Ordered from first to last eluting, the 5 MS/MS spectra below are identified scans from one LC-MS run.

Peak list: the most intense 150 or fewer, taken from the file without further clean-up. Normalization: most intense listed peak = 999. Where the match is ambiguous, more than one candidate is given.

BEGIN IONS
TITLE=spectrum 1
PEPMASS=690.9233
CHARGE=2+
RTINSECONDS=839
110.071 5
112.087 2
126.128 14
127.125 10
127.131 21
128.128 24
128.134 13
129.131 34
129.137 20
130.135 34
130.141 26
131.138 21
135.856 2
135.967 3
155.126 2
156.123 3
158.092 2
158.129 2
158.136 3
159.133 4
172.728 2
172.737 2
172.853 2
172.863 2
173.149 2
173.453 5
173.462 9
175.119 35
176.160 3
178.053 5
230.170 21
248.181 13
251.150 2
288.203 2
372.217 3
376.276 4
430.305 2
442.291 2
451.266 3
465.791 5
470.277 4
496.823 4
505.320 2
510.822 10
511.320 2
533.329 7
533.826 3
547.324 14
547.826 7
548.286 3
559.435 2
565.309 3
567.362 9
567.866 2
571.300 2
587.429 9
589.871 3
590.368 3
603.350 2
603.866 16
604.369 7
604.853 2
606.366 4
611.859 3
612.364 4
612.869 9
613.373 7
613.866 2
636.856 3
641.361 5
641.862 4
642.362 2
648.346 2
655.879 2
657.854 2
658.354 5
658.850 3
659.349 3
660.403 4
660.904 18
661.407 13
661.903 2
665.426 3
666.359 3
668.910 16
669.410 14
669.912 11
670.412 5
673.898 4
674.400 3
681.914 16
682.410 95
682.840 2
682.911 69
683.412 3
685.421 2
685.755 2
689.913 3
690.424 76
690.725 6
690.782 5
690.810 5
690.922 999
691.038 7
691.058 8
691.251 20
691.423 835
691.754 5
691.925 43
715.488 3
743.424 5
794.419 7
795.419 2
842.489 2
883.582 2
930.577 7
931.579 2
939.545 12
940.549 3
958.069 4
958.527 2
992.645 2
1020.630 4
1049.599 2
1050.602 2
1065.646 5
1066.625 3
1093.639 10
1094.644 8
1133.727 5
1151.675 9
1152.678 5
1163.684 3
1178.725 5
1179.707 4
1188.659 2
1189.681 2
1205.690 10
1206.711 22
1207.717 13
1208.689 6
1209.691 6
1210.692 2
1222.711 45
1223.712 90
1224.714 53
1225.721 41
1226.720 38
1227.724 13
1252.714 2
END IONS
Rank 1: [TMT6plex]-K[TMT6plex]QTNYLR - near certain, 99%
Mass error: +2.1 ppm
Bond coverage: 6 of 6
Species: Homo sapiens
Residues whose order the peaks leave open: none
What each peak is: 175.119 [y1] | 288.203 [y2] | 451.266 [y3] | 565.309 [y4] | 666.359 [y5] | 794.419 [y6] | 587.429 [b1] | 715.488 [b2] | 930.577 [b4] | 465.791 [b4++] | 1093.639 [b5] | 547.324 [b5++] | 603.866 [b6++] | 158.092 [y1-NH3] | 548.286 [y4-NH3] | 648.346 [y5-H2O] | 559.435 [a1] | 1065.646 [a5] | 681.914 [precursor-H2O++] | 682.410 [precursor-NH3++] | 690.922 [precursor++] | 112.087 [R-NH3 immonium] | 230.170 [tag ion] | 126.128 [reporter ion] | 127.125 [reporter ion] | 127.131 [reporter ion] | 128.128 [reporter ion] | 128.134 [reporter ion] | 129.131 [reporter ion] | 129.137 [reporter ion] | 130.135 [reporter ion] | 130.141 [reporter ion] | 131.138 [reporter ion] | 547.826 [b5++ isotope] | 604.369 [b6++ isotope] | 682.911 [precursor-NH3++ isotope] | 683.412 [precursor-NH3++ 2nd isotope] | 795.419 [y6 isotope] | 931.579 [b4 isotope] | 1094.644 [b5 isotope]

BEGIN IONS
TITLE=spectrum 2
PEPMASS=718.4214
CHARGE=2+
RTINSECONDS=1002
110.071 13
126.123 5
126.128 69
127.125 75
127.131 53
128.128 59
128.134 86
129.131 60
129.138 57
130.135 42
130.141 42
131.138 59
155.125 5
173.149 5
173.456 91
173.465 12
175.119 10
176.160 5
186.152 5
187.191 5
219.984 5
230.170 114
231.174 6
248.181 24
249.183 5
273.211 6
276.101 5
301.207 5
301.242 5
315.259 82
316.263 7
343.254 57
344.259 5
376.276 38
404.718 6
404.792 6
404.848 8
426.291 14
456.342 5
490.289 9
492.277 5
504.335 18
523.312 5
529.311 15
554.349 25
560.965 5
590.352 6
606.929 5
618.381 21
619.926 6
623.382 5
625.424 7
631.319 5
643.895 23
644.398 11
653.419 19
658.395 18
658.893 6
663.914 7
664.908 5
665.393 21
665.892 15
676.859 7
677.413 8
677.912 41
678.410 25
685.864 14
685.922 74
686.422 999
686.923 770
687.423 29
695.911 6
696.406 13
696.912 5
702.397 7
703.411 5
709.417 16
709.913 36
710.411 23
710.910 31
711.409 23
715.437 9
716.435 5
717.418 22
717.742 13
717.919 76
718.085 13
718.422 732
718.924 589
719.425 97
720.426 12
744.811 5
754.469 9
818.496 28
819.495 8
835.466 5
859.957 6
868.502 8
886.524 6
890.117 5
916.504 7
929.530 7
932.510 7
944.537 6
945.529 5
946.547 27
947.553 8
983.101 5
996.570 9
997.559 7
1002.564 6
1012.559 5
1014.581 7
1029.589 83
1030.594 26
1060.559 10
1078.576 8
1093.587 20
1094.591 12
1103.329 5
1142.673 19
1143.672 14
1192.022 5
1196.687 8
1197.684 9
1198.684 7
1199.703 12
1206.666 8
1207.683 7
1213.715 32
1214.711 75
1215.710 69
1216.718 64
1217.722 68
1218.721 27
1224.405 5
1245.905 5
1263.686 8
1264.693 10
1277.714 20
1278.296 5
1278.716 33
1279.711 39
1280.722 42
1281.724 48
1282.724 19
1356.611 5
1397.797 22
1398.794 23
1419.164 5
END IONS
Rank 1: [TMT6plex]-IM[Oxidation]QVTNQK[TMT6plex] - very likely, 90%
Mass error: +0.8 ppm
Bond coverage: 6 of 7
Species: Homo sapiens
Residues whose order the peaks leave open: V4-T5
What each peak is: 376.276 [y1] | 504.335 [y2] | 618.381 [y3] | 818.496 [y5] | 946.547 [y6] | 1093.587 [y7] | 343.254 [b1] | 490.289 [b2] | 932.510 [b6] | 1060.559 [b7] | 702.397 [y4-NH3] | 929.530 [y6-NH3] | 1029.589 [y7-CH4SO] | 426.291 [b2-CH4SO] | 554.349 [b3-CH4SO] | 653.419 [b4-CH4SO] | 754.469 [b5-CH4SO] | 996.570 [b7-CH4SO] | 315.259 [a1] | 590.352 [a3] | 686.422 [precursor-CH4SO++] | 709.417 [precursor-H2O++] | 709.913 [precursor-NH3++] | 718.422 [precursor++] | 230.170 [tag ion] | 126.123 [reporter ion] | 126.128 [reporter ion] | 127.125 [reporter ion] | 127.131 [reporter ion] | 128.128 [reporter ion] | 128.134 [reporter ion] | 129.131 [reporter ion] | 129.138 [reporter ion] | 130.135 [reporter ion] | 130.141 [reporter ion] | 131.138 [reporter ion] | 231.174 [tag ion isotope] | 316.263 [a1 isotope] | 344.259 [b1 isotope] | 686.923 [precursor-CH4SO++ isotope] | 687.423 [precursor-CH4SO++ 2nd isotope] | 710.411 [precursor-NH3++ isotope] | 710.910 [precursor-NH3++ 2nd isotope] | 711.409 [precursor-NH3++ 3rd isotope] | 718.924 [precursor++ isotope] | 719.425 [precursor++ 2nd isotope] | 819.495 [y5 isotope] | 947.553 [y6 isotope] | 1030.594 [y7-CH4SO isotope] | 1094.591 [y7 isotope]

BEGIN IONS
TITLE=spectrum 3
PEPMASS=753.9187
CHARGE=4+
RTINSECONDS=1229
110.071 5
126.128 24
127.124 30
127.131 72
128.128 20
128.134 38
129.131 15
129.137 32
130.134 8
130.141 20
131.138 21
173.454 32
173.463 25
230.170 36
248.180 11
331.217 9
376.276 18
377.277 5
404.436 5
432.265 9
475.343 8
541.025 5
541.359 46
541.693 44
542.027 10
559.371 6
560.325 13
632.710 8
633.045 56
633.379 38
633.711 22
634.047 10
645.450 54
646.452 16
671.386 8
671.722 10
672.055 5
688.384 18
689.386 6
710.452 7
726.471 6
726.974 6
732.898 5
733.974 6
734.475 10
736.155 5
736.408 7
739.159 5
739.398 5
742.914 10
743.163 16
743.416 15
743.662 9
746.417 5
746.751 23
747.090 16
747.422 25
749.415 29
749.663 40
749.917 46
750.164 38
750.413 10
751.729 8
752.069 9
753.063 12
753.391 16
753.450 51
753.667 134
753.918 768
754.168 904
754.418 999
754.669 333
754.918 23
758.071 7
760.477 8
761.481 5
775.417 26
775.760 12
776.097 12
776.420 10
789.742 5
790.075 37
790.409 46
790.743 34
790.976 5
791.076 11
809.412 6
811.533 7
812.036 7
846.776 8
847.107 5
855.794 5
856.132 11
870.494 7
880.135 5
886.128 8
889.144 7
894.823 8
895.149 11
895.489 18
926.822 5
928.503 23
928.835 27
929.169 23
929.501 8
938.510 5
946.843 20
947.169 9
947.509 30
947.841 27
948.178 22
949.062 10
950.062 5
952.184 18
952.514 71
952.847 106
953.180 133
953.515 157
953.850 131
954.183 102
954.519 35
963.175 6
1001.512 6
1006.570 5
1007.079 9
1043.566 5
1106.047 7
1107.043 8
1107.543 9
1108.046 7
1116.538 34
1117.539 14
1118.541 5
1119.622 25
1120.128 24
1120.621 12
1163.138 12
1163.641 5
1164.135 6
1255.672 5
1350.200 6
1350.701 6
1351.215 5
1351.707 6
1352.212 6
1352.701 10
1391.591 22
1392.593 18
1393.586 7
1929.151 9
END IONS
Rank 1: [TMT6plex]-TTQQSPEDC[Carbamidomethyl]DFK[TMT6plex]K[TMT6plex]DGLVK[TMT6plex] - near certain, 99%
Mass error: +1.6 ppm
Bond coverage: 13 of 17
Species: Homo sapiens
Residues whose order the peaks leave open: P6-E7, C9-D10, F11-K12, G15-L16
What each peak is: 376.276 [y1] | 475.343 [y2] | 645.450 [y4] | 760.477 [y5] | 559.371 [y6++] | 811.533 [y8++] | 541.359 [y8+++] | 949.062 [y10++] | 633.045 [y10+++] | 1006.570 [y11++] | 671.386 [y11+++] | 1119.622 [y13++] | 746.751 [y13+++] | 1163.138 [y14++] | 894.823 [y17+++] | 331.217 [b1] | 432.265 [b2] | 560.325 [b3] | 688.384 [b4] | 775.417 [b5] | 1001.512 [b7] | 1116.538 [b8] | 1391.591 [b10] | 751.729 [b13+++] | 790.075 [b14+++] | 846.776 [b16+++] | 747.422 [a5] | 749.415 [precursor-H2O++++] | 749.663 [precursor-NH3++++] | 753.918 [precursor++++] | 230.170 [tag ion] | 126.128 [reporter ion] | 127.124 [reporter ion] | 127.131 [reporter ion] | 128.128 [reporter ion] | 128.134 [reporter ion] | 129.131 [reporter ion] | 129.137 [reporter ion] | 130.134 [reporter ion] | 130.141 [reporter ion] | 131.138 [reporter ion] | 377.277 [y1 isotope] | 541.693 [y8+++ isotope] | 542.027 [y8+++ 2nd isotope] | 633.379 [y10+++ isotope] | 633.711 [y10+++ 2nd isotope] | 634.047 [y10+++ 3rd isotope] | 646.452 [y4 isotope] | 671.722 [y11+++ isotope] | 672.055 [y11+++ 2nd isotope] | 689.386 [b4 isotope] | 747.090 [y13+++ isotope] | 749.917 [precursor-NH3++++ isotope] | 750.164 [precursor-NH3++++ 2nd isotope] | 750.413 [precursor-NH3++++ 3rd isotope] | 752.069 [b13+++ isotope] | 754.168 [precursor++++ isotope] | 754.418 [precursor++++ 2nd isotope] | 754.669 [precursor++++ 3rd isotope] | 761.481 [y5 isotope] | 776.420 [b5 isotope] | 790.409 [b14+++ isotope] | 790.743 [b14+++ 2nd isotope] | 791.076 [b14+++ 3rd isotope] | 812.036 [y8++ isotope] | 847.107 [b16+++ isotope] | 1007.079 [y11++ isotope] | 1117.539 [b8 isotope] | 1118.541 [b8 2nd isotope] | 1120.128 [y13++ isotope] | 1120.621 [y13++ 2nd isotope] | 1163.641 [y14++ isotope] | 1164.135 [y14++ 2nd isotope] | 1392.593 [b10 isotope] | 1393.586 [b10 2nd isotope]

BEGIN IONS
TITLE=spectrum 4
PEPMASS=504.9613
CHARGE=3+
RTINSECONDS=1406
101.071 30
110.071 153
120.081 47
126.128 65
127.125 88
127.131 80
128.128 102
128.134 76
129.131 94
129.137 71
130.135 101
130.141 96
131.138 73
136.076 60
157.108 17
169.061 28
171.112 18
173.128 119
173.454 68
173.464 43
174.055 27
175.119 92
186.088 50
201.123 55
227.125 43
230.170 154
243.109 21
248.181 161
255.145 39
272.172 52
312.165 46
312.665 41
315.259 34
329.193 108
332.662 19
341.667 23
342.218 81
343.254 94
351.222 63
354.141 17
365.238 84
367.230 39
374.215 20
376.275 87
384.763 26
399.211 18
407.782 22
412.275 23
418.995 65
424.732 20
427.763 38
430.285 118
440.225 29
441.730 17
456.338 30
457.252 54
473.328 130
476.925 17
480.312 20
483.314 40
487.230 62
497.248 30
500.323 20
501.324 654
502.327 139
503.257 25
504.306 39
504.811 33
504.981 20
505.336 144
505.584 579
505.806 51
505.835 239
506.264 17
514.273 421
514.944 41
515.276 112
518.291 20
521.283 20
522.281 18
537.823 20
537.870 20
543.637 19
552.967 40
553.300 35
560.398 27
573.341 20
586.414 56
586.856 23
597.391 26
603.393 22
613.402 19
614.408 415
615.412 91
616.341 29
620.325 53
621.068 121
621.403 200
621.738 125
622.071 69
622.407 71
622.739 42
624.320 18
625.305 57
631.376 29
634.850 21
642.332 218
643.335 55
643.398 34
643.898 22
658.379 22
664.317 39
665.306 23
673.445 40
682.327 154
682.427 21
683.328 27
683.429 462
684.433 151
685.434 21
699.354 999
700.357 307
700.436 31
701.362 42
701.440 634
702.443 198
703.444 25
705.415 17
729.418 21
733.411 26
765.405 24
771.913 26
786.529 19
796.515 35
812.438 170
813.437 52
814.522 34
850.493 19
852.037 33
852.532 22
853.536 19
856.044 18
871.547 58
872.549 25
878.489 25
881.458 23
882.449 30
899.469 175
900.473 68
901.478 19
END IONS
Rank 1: [TMT6plex]-LSAISLGQGQGPR - near certain, 99%
Mass error: -0.1 ppm
Bond coverage: 12 of 12
Species: Homo sapiens
Residues whose order the peaks leave open: none
What each peak is: 175.119 [y1] | 272.172 [y2] | 329.193 [y3] | 457.252 [y4] | 514.273 [y5] | 642.332 [y6] | 699.354 [y7] | 812.438 [y8] | 899.469 [y9] | 343.254 [b1] | 430.285 [b2] | 501.324 [b3] | 614.408 [b4] | 701.440 [b5] | 814.522 [b6] | 871.547 [b7] | 157.108 [y1-H2O] | 255.145 [y2-NH3] | 312.165 [y3-NH3] | 440.225 [y4-NH3] | 497.248 [y5-NH3] | 625.305 [y6-NH3] | 682.327 [y7-NH3] | 341.667 [y7-NH3++] | 881.458 [y9-H2O] | 882.449 [y9-NH3] | 441.730 [y9-NH3++] | 412.275 [b2-H2O] | 483.314 [b3-H2O] | 683.429 [b5-H2O] | 796.515 [b6-H2O] | 315.259 [a1] | 473.328 [a3] | 586.414 [a4] | 673.445 [a5] | 786.529 [a6] | 171.112 [int. LG] | 173.128 [int. IS-CO] | 186.088 [int. GQ] | 201.123 [int. IS] | 243.109 [int. GQG] | 101.071 [Q immonium] | 230.170 [tag ion] | 126.128 [reporter ion] | 127.125 [reporter ion] | 127.131 [reporter ion] | 128.128 [reporter ion] | 128.134 [reporter ion] | 129.131 [reporter ion] | 129.137 [reporter ion] | 130.135 [reporter ion] | 130.141 [reporter ion] | 131.138 [reporter ion] | 502.327 [b3 isotope] | 515.276 [y5 isotope] | 615.412 [b4 isotope] | 643.335 [y6 isotope] | 683.328 [y7-NH3 isotope] | 684.433 [b5-H2O isotope] | 685.434 [b5-H2O 2nd isotope] | 700.357 [y7 isotope] | 701.362 [y7 2nd isotope] | 702.443 [b5 isotope] | 703.444 [b5 2nd isotope] | 813.437 [y8 isotope] | 872.549 [b7 isotope] | 900.473 [y9 isotope] | 901.478 [y9 2nd isotope]

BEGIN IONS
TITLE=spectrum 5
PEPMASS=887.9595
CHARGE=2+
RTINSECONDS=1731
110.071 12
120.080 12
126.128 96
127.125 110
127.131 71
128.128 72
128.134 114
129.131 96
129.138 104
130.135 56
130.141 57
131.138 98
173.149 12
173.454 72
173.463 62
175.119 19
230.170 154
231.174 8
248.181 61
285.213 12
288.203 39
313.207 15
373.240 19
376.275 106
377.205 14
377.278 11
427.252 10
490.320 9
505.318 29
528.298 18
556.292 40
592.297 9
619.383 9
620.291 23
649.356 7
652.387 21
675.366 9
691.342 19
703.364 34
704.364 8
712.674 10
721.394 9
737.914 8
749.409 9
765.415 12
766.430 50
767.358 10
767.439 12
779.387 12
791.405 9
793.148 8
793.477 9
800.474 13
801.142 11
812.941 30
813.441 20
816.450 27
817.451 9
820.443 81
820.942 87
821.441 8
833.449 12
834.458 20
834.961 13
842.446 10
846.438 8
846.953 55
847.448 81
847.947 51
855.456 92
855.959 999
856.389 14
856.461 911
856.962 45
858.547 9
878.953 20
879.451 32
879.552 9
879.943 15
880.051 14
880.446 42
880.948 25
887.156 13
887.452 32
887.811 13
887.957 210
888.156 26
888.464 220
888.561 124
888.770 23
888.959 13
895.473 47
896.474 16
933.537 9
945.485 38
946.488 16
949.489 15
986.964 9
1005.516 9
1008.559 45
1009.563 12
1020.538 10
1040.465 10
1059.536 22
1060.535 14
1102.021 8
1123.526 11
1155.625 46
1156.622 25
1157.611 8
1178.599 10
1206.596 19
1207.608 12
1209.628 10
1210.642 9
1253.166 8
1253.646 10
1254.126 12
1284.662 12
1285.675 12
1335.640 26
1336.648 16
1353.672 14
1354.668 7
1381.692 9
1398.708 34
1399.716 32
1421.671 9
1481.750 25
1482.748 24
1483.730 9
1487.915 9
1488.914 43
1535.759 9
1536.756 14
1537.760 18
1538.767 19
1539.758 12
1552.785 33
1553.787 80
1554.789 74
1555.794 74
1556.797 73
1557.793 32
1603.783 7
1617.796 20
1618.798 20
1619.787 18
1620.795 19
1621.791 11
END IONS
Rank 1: [TMT6plex]-M[Oxidation]NEFLENFEK[TMT6plex] - near certain, 99%
Mass error: +1.8 ppm
Bond coverage: 9 of 9
Species: Homo sapiens
Residues whose order the peaks leave open: none
What each peak is: 376.275 [y1] | 505.318 [y2] | 652.387 [y3] | 766.430 [y4] | 895.473 [y5] | 1008.559 [y6] | 1155.625 [y7] | 1284.662 [y8] | 1398.708 [y9] | 377.205 [b1] | 620.291 [b3] | 767.358 [b4] | 880.446 [b5] | 1123.526 [b7] | 749.409 [y4-NH3] | 1381.692 [y9-NH3] | 691.342 [y9-NH3++] | 427.252 [b2-CH4SO] | 556.292 [b3-CH4SO] | 703.364 [b4-CH4SO] | 816.450 [b5-CH4SO] | 945.485 [b6-CH4SO] | 1059.536 [b7-CH4SO] | 1206.596 [b8-CH4SO] | 1335.640 [b9-CH4SO] | 592.297 [a3] | 855.959 [precursor-CH4SO++] | 878.953 [precursor-H2O++] | 879.451 [precursor-NH3++] | 887.957 [precursor++] | 120.080 [F immonium] | 230.170 [tag ion] | 126.128 [reporter ion] | 127.125 [reporter ion] | 127.131 [reporter ion] | 128.128 [reporter ion] | 128.134 [reporter ion] | 129.131 [reporter ion] | 129.138 [reporter ion] | 130.135 [reporter ion] | 130.141 [reporter ion] | 131.138 [reporter ion] | 231.174 [tag ion isotope] | 377.278 [y1 isotope] | 704.364 [b4-CH4SO isotope] | 767.439 [y4 isotope] | 817.451 [b5-CH4SO isotope] | 856.461 [precursor-CH4SO++ isotope] | 856.962 [precursor-CH4SO++ 2nd isotope] | 888.464 [precursor++ isotope] | 888.959 [precursor++ 2nd isotope] | 896.474 [y5 isotope] | 946.488 [b6-CH4SO isotope] | 1009.563 [y6 isotope] | 1060.535 [b7-CH4SO isotope] | 1156.622 [y7 isotope] | 1207.608 [b8-CH4SO isotope] | 1285.675 [y8 isotope] | 1336.648 [b9-CH4SO isotope] | 1399.716 [y9 isotope]

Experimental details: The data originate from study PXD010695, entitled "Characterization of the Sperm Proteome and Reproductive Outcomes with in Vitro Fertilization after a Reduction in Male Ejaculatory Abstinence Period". The sample was taken from Homo sapiens. Experimental condition: material: sperm from semen; clinical group: normal. The sample was digested using trypsin. Fragmentation: HCD; instrument: Orbitrap Fusion.